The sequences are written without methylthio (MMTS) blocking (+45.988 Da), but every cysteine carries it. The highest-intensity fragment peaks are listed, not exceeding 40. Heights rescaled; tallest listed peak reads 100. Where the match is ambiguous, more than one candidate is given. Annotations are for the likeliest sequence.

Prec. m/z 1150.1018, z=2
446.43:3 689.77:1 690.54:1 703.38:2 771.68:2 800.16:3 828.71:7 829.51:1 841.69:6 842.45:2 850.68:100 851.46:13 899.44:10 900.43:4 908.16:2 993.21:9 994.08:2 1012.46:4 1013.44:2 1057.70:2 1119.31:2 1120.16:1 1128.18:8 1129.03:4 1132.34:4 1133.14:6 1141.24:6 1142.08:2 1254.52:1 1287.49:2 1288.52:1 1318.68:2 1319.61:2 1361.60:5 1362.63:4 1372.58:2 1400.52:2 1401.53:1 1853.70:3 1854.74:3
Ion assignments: y7 703.38; y15^2 800.16; y16^2 850.68; y9 899.44; y9 13C 900.43; y17^2 908.16; y19^2 993.21; y10 1012.46; y10 13C 1013.44; parent-18^2 1141.24; b12 1287.49; b12 13C 1288.52; y13-17 1361.60; y13-17 13C 1362.63; b13 1400.52; b13 13C 1401.53; b18 1853.70; b18 13C 1854.74
Peptide: GQEVADTGYPIRIPVGAETLGR
How sure: 99%
Modified residues: none; Formula: C100H163N29O33; Mass error: -3.4 ppm; Backbone bonds with an ion: 8 of 21; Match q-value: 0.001; Protein match: ATP synthase subunit beta (BEMITA_LOCUS2140, A0A9P0A2J4); Organism: Bemisia tabaci; Order not shown by the fragments: G1-E3, V4-A5, G8-R12, P14-V15, G16-E18, T19-R22

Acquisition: The sample was obtained from Bemisia tabaci. The sample: material: whole adult insects; medium: cotton seedlings. Proteins were cut into peptides with trypsin. Run on LTQ Orbitrap Velos. Low-resolution MS/MS; allow 0.5 m/z on fragment masses.